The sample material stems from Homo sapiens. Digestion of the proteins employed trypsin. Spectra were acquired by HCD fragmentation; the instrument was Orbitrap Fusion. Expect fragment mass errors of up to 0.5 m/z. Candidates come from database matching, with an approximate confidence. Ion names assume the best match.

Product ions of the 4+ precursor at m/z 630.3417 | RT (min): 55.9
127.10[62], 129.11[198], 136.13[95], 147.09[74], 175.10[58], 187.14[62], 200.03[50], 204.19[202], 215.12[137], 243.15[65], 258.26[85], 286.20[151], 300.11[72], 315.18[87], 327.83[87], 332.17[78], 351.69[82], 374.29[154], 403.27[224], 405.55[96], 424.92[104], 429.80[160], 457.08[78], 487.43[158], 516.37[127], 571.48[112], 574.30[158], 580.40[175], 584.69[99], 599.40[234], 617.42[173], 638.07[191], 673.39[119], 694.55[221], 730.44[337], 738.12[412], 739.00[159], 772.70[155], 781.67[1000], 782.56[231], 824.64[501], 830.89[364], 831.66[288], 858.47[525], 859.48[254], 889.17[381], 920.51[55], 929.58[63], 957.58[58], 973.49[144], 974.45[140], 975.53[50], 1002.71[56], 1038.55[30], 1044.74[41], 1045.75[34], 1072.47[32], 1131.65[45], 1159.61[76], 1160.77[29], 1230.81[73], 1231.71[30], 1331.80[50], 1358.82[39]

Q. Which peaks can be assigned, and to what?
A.
129.11,y1-18
147.09,y1
187.14,y2-17
204.19,y2
315.18,y3-17
332.17,y3
403.27,y4
429.80,b7^2
516.37,y5
571.48,a5
599.40,b5
617.42,y6
638.07,y11^2
694.55,y12^2
730.44,b6
738.12,y13^2
772.70,y14-18^2 or b20^3
781.67,y14^2
830.89,y15^2
858.47,b7
859.48,b7+i
929.58,a8
957.58,b8
973.49,y9-17
1044.74,b9
1045.75,b9+i
1131.65,b10

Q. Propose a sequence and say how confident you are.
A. VERLTMQVSSLQREPFTIAQGK, probability 0.99